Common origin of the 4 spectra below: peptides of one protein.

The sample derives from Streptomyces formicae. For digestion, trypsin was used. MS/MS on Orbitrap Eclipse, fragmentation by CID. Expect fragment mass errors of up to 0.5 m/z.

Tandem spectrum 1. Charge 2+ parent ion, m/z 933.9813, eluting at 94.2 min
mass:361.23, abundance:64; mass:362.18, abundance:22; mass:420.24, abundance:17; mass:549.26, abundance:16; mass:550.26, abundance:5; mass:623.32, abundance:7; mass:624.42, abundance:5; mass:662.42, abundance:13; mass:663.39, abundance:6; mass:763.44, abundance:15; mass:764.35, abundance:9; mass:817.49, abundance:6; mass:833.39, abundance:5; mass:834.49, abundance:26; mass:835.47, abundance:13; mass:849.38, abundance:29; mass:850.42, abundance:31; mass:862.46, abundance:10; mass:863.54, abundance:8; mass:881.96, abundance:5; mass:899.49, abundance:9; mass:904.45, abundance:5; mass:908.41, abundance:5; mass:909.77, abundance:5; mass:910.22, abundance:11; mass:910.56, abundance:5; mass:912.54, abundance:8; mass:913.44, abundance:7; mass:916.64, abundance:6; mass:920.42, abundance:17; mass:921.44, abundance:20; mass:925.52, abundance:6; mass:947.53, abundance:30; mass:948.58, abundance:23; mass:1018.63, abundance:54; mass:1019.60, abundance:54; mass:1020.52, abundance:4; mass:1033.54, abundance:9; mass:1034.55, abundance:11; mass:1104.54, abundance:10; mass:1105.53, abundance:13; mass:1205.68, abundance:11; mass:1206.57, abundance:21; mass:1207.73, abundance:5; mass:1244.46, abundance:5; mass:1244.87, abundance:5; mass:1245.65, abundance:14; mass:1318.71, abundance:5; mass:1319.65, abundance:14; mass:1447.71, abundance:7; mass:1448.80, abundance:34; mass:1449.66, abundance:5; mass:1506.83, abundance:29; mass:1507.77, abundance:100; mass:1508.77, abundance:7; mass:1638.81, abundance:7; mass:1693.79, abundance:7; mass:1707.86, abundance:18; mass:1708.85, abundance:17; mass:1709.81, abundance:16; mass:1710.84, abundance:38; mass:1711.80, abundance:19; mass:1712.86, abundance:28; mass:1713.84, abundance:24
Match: (tmtpro)-DELTALAPEFDWR [confident, 99%]
Assigned peaks:
mass:361.23, abundance:64, annotation:y(2)+; mass:362.18, abundance:22, annotation:y(2)+ 13C; mass:420.24, abundance:17, annotation:b(1)+; mass:549.26, abundance:16, annotation:b(2)+; mass:550.26, abundance:5, annotation:b(2)+ 13C; mass:623.32, abundance:7, annotation:y(4)+; mass:624.42, abundance:5, annotation:unassigned; mass:662.42, abundance:13, annotation:b(3)+; mass:663.39, abundance:6, annotation:b(3)+ 13C; mass:763.44, abundance:15, annotation:b(4)+; mass:764.35, abundance:9, annotation:b(4)+ 13C; mass:817.49, abundance:6, annotation:b(5)-NH3+; mass:833.39, abundance:5, annotation:unassigned; mass:834.49, abundance:26, annotation:b(5)+; mass:835.47, abundance:13, annotation:b(5)+ 13C; mass:849.38, abundance:29, annotation:y(6)+; mass:850.42, abundance:31, annotation:unassigned; mass:862.46, abundance:10, annotation:unassigned; mass:863.54, abundance:8, annotation:unassigned; mass:881.96, abundance:5, annotation:unassigned; mass:899.49, abundance:9, annotation:unassigned; mass:904.45, abundance:5, annotation:unassigned; mass:908.41, abundance:5, annotation:unassigned; mass:909.77, abundance:5, annotation:unassigned; mass:910.22, abundance:11, annotation:unassigned; mass:910.56, abundance:5, annotation:unassigned; mass:912.54, abundance:8, annotation:unassigned; mass:913.44, abundance:7, annotation:unassigned; mass:916.64, abundance:6, annotation:unassigned; mass:920.42, abundance:17, annotation:y(7)+; mass:921.44, abundance:20, annotation:unassigned; mass:925.52, abundance:6, annotation:unassigned; mass:947.53, abundance:30, annotation:b(6)+; mass:948.58, abundance:23, annotation:b(6)+ 13C; mass:1018.63, abundance:54, annotation:b(7)+; mass:1019.60, abundance:54, annotation:unassigned; mass:1020.52, abundance:4, annotation:unassigned; mass:1033.54, abundance:9, annotation:y(8)+; mass:1034.55, abundance:11, annotation:unassigned; mass:1104.54, abundance:10, annotation:y(9)+; mass:1105.53, abundance:13, annotation:unassigned; mass:1205.68, abundance:11, annotation:y(10)+; mass:1206.57, abundance:21, annotation:unassigned; mass:1207.73, abundance:5, annotation:unassigned; mass:1244.46, abundance:5, annotation:unassigned; mass:1244.87, abundance:5, annotation:b(9)+; mass:1245.65, abundance:14, annotation:unassigned; mass:1318.71, abundance:5, annotation:y(11)+; mass:1319.65, abundance:14, annotation:unassigned; mass:1447.71, abundance:7, annotation:y(12)+; mass:1448.80, abundance:34, annotation:unassigned; mass:1449.66, abundance:5, annotation:unassigned; mass:1506.83, abundance:29, annotation:b(11)+; mass:1507.77, abundance:100, annotation:unassigned; mass:1508.77, abundance:7, annotation:unassigned; mass:1638.81, abundance:7, annotation:unassigned; mass:1693.79, abundance:7, annotation:unassigned; mass:1707.86, abundance:18, annotation:unassigned; mass:1708.85, abundance:17, annotation:unassigned; mass:1709.81, abundance:16, annotation:unassigned; mass:1710.84, abundance:38, annotation:unassigned; mass:1711.80, abundance:19, annotation:unassigned; mass:1712.86, abundance:28, annotation:unassigned; mass:1713.84, abundance:24, annotation:unassigned

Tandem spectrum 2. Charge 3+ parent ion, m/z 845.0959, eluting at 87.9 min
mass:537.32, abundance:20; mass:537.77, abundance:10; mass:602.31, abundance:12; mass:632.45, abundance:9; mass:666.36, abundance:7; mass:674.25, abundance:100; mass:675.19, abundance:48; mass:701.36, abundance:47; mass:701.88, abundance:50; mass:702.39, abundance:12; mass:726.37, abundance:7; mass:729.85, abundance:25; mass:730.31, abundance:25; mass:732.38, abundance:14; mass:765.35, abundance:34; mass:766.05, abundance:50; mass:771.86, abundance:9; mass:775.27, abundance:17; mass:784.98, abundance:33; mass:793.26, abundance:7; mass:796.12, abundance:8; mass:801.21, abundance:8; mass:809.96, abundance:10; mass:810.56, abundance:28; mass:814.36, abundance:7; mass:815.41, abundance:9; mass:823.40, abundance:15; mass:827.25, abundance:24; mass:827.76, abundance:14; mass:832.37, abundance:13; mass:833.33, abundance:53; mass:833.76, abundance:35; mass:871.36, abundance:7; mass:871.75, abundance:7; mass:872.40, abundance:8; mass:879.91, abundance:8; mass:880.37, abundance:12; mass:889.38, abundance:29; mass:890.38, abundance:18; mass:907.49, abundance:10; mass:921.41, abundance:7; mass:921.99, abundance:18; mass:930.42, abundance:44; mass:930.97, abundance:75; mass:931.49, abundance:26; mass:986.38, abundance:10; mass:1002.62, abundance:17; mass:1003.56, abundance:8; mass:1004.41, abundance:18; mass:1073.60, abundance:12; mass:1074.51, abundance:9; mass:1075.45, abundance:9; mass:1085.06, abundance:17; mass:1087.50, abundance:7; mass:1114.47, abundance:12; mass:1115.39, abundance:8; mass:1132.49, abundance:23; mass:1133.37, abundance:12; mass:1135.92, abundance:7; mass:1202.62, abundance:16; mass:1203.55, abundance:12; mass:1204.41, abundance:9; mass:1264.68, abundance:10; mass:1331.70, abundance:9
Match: (tmtpro)-TIIQELAEQAGADGGTPSEDAR [confident, 99%]
Assigned peaks:
mass:537.32, abundance:20, annotation:unassigned; mass:537.77, abundance:10, annotation:unassigned; mass:602.31, abundance:12, annotation:y(13)++; mass:632.45, abundance:9, annotation:b(3)+; mass:666.36, abundance:7, annotation:y(14)++; mass:674.25, abundance:100, annotation:y(6)+; mass:675.19, abundance:48, annotation:y(6)+ 13C; mass:701.36, abundance:47, annotation:b(10)++; mass:701.88, abundance:50, annotation:unassigned; mass:702.39, abundance:12, annotation:unassigned; mass:726.37, abundance:7, annotation:unassigned; mass:729.85, abundance:25, annotation:b(11)++; mass:730.31, abundance:25, annotation:unassigned; mass:732.38, abundance:14, annotation:unassigned; mass:765.35, abundance:34, annotation:b(12)++; mass:766.05, abundance:50, annotation:unassigned; mass:771.86, abundance:9, annotation:unassigned; mass:775.27, abundance:17, annotation:y(7)+; mass:784.98, abundance:33, annotation:unassigned; mass:793.26, abundance:7, annotation:unassigned; mass:796.12, abundance:8, annotation:unassigned; mass:801.21, abundance:8, annotation:unassigned; mass:809.96, abundance:10, annotation:unassigned; mass:810.56, abundance:28, annotation:unassigned; mass:814.36, abundance:7, annotation:unassigned; mass:815.41, abundance:9, annotation:unassigned; mass:823.40, abundance:15, annotation:unassigned; mass:827.25, abundance:24, annotation:unassigned; mass:827.76, abundance:14, annotation:unassigned; mass:832.37, abundance:13, annotation:y(8)+; mass:833.33, abundance:53, annotation:unassigned; mass:833.76, abundance:35, annotation:unassigned; mass:871.36, abundance:7, annotation:unassigned; mass:871.75, abundance:7, annotation:unassigned; mass:872.40, abundance:8, annotation:unassigned; mass:879.91, abundance:8, annotation:b(15)++; mass:880.37, abundance:12, annotation:unassigned; mass:889.38, abundance:29, annotation:y(9)+; mass:890.38, abundance:18, annotation:y(9)+ 13C; mass:907.49, abundance:10, annotation:unassigned; mass:921.41, abundance:7, annotation:b(16)-H2O++; mass:921.99, abundance:18, annotation:unassigned; mass:930.42, abundance:44, annotation:unassigned; mass:930.97, abundance:75, annotation:b(16)++; mass:931.49, abundance:26, annotation:unassigned; mass:986.38, abundance:10, annotation:y(10)-H2O+; mass:1002.62, abundance:17, annotation:b(6)+; mass:1003.56, abundance:8, annotation:b(6)+ 13C; mass:1004.41, abundance:18, annotation:y(10)+; mass:1073.60, abundance:12, annotation:b(7)+; mass:1074.51, abundance:9, annotation:b(7)+ 13C; mass:1075.45, abundance:9, annotation:unassigned; mass:1085.06, abundance:17, annotation:unassigned; mass:1087.50, abundance:7, annotation:b(19)++; mass:1114.47, abundance:12, annotation:y(12)-H2O+; mass:1115.39, abundance:8, annotation:y(12)-H2O+ 13C; mass:1132.49, abundance:23, annotation:y(12)+; mass:1133.37, abundance:12, annotation:y(12)+ 13C; mass:1135.92, abundance:7, annotation:unassigned; mass:1202.62, abundance:16, annotation:b(8)+; mass:1203.55, abundance:12, annotation:unassigned; mass:1204.41, abundance:9, annotation:unassigned; mass:1264.68, abundance:10, annotation:unassigned; mass:1331.70, abundance:9, annotation:y(14)+

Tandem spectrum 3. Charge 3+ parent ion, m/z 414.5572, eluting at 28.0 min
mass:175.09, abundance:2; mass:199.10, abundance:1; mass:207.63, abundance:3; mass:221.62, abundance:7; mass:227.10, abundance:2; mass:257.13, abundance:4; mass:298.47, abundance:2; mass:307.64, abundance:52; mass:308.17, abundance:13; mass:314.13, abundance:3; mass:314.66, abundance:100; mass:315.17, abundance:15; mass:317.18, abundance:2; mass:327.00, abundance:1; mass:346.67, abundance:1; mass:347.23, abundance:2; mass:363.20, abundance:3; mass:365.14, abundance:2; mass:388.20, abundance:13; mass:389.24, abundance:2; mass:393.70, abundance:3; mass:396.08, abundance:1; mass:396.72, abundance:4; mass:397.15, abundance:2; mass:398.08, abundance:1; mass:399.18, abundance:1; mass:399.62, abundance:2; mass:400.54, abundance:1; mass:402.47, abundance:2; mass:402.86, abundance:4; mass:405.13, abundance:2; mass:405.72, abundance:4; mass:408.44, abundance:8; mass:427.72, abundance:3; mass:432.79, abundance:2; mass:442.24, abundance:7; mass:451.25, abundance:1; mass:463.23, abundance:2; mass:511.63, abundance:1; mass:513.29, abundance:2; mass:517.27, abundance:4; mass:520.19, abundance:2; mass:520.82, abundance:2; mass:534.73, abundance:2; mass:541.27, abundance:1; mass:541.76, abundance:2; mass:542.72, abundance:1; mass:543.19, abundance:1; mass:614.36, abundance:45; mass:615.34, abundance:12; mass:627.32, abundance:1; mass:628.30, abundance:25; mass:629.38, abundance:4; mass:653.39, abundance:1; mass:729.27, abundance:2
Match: (tmtpro)-HADPEAAAR [confident, 99%]
Assigned peaks:
mass:175.09, abundance:2, annotation:unassigned; mass:199.10, abundance:1, annotation:unassigned; mass:207.63, abundance:3, annotation:unassigned; mass:221.62, abundance:7, annotation:b(1)++; mass:227.10, abundance:2, annotation:unassigned; mass:257.13, abundance:4, annotation:b(2)++; mass:298.47, abundance:2, annotation:unassigned; mass:307.64, abundance:52, annotation:y(6)++; mass:308.17, abundance:13, annotation:unassigned; mass:314.13, abundance:3, annotation:unassigned; mass:314.66, abundance:100, annotation:b(3)++; mass:315.17, abundance:15, annotation:unassigned; mass:317.18, abundance:2, annotation:unassigned; mass:327.00, abundance:1, annotation:unassigned; mass:346.67, abundance:1, annotation:unassigned; mass:347.23, abundance:2, annotation:unassigned; mass:363.20, abundance:3, annotation:b(4)++; mass:365.14, abundance:2, annotation:unassigned; mass:388.20, abundance:13, annotation:y(4)+; mass:389.24, abundance:2, annotation:y(4)+ 13C; mass:393.70, abundance:3, annotation:unassigned; mass:396.08, abundance:1, annotation:unassigned; mass:396.72, abundance:4, annotation:unassigned; mass:397.15, abundance:2, annotation:unassigned; mass:398.08, abundance:1, annotation:unassigned; mass:399.18, abundance:1, annotation:unassigned; mass:399.62, abundance:2, annotation:unassigned; mass:400.54, abundance:1, annotation:unassigned; mass:402.47, abundance:2, annotation:unassigned; mass:402.86, abundance:4, annotation:unassigned; mass:405.13, abundance:2, annotation:unassigned; mass:405.72, abundance:4, annotation:unassigned; mass:408.44, abundance:8, annotation:unassigned; mass:427.72, abundance:3, annotation:b(5)++; mass:432.79, abundance:2, annotation:unassigned; mass:442.24, abundance:7, annotation:b(1)+; mass:451.25, abundance:1, annotation:unassigned; mass:463.23, abundance:2, annotation:b(6)++; mass:511.63, abundance:1, annotation:unassigned; mass:513.29, abundance:2, annotation:b(2)+; mass:517.27, abundance:4, annotation:y(5)+; mass:520.19, abundance:2, annotation:unassigned; mass:520.82, abundance:2, annotation:unassigned; mass:534.73, abundance:2, annotation:unassigned; mass:541.27, abundance:1, annotation:unassigned; mass:541.76, abundance:2, annotation:unassigned; mass:542.72, abundance:1, annotation:unassigned; mass:543.19, abundance:1, annotation:unassigned; mass:614.36, abundance:45, annotation:y(6)+; mass:615.34, abundance:12, annotation:y(6)+ 13C; mass:627.32, abundance:1, annotation:unassigned; mass:628.30, abundance:25, annotation:b(3)+; mass:629.38, abundance:4, annotation:b(3)+ 13C; mass:653.39, abundance:1, annotation:unassigned; mass:729.27, abundance:2, annotation:unassigned

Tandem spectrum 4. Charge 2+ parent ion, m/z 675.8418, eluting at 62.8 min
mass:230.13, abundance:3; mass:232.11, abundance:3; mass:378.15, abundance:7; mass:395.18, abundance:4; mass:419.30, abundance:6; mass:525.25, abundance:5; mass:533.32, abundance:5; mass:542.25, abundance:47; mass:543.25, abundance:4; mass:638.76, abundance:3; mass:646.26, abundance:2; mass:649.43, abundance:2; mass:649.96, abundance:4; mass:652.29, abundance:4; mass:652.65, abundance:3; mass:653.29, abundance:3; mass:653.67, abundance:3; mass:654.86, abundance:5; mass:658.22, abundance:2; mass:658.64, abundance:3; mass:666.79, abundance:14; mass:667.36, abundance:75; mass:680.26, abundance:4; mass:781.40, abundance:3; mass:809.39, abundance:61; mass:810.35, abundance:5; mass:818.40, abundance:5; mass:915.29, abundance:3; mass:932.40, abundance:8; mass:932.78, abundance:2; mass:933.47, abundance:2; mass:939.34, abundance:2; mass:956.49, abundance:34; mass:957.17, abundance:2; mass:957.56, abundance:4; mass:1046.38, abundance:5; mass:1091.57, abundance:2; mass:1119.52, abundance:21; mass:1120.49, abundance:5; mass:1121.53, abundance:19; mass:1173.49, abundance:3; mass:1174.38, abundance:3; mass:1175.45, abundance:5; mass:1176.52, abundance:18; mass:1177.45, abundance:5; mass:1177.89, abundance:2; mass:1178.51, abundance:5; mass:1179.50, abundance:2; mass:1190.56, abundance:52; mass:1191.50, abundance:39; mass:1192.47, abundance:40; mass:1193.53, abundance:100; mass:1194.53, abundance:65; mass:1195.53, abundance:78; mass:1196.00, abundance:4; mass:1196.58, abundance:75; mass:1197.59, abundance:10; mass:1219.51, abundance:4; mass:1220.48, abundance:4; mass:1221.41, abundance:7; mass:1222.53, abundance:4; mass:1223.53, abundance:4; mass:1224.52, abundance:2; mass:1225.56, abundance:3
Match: (tmtpro)-NNFEFYGR [confident, 99%]
Assigned peaks:
mass:230.13, abundance:3, annotation:unassigned; mass:232.11, abundance:3, annotation:y(2)+; mass:378.15, abundance:7, annotation:y(3)-NH3+; mass:395.18, abundance:4, annotation:y(3)+; mass:419.30, abundance:6, annotation:b(1)+; mass:525.25, abundance:5, annotation:y(4)-NH3+; mass:533.32, abundance:5, annotation:b(2)+; mass:542.25, abundance:47, annotation:y(4)+; mass:543.25, abundance:4, annotation:y(4)+ 13C; mass:638.76, abundance:3, annotation:unassigned; mass:646.26, abundance:2, annotation:unassigned; mass:649.43, abundance:2, annotation:unassigned; mass:649.96, abundance:4, annotation:unassigned; mass:652.29, abundance:4, annotation:a(3)+; mass:652.65, abundance:3, annotation:unassigned; mass:653.29, abundance:3, annotation:unassigned; mass:653.67, abundance:3, annotation:unassigned; mass:654.86, abundance:5, annotation:unassigned; mass:658.22, abundance:2, annotation:unassigned; mass:658.64, abundance:3, annotation:unassigned; mass:666.79, abundance:14, annotation:precursor-H2O++; mass:667.36, abundance:75, annotation:unassigned; mass:680.26, abundance:4, annotation:b(3)+; mass:781.40, abundance:3, annotation:a(4)+; mass:809.39, abundance:61, annotation:b(4)+; mass:810.35, abundance:5, annotation:b(4)+ 13C; mass:818.40, abundance:5, annotation:y(6)+; mass:915.29, abundance:3, annotation:y(7)-NH3+; mass:932.40, abundance:8, annotation:y(7)+; mass:932.78, abundance:2, annotation:unassigned; mass:933.47, abundance:2, annotation:unassigned; mass:939.34, abundance:2, annotation:b(5)-NH3+; mass:956.49, abundance:34, annotation:b(5)+; mass:957.17, abundance:2, annotation:unassigned; mass:957.56, abundance:4, annotation:unassigned; mass:1046.38, abundance:5, annotation:unassigned; mass:1091.57, abundance:2, annotation:a(6)+; mass:1119.52, abundance:21, annotation:b(6)+; mass:1120.49, abundance:5, annotation:b(6)+ 13C; mass:1121.53, abundance:19, annotation:unassigned; mass:1173.49, abundance:3, annotation:unassigned; mass:1174.38, abundance:3, annotation:unassigned; mass:1175.45, abundance:5, annotation:unassigned; mass:1176.52, abundance:18, annotation:b(7)+; mass:1177.45, abundance:5, annotation:b(7)+ 13C; mass:1177.89, abundance:2, annotation:unassigned; mass:1178.51, abundance:5, annotation:unassigned; mass:1179.50, abundance:2, annotation:unassigned; mass:1190.56, abundance:52, annotation:unassigned; mass:1191.50, abundance:39, annotation:unassigned; mass:1192.47, abundance:40, annotation:unassigned; mass:1193.53, abundance:100, annotation:unassigned; mass:1194.53, abundance:65, annotation:unassigned; mass:1195.53, abundance:78, annotation:unassigned; mass:1196.00, abundance:4, annotation:unassigned; mass:1196.58, abundance:75, annotation:unassigned; mass:1197.59, abundance:10, annotation:unassigned; mass:1219.51, abundance:4, annotation:unassigned; mass:1220.48, abundance:4, annotation:unassigned; mass:1221.41, abundance:7, annotation:unassigned; mass:1222.53, abundance:4, annotation:unassigned; mass:1223.53, abundance:4, annotation:unassigned; mass:1224.52, abundance:2, annotation:unassigned; mass:1225.56, abundance:3, annotation:unassigned

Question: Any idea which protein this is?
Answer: Peptidase, M13 family (PepO) (KY5_7856, A0A291QN07).

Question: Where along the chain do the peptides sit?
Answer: TIIQELAEQAGADGGTPSEDAR (58-79), HADPEAAAR (190-198), DELTALAPEFDWR (230-242), NNFEFYGR (304-311).

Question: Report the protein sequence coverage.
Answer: The peptides include 52 of the 655 residues of the protein (8%).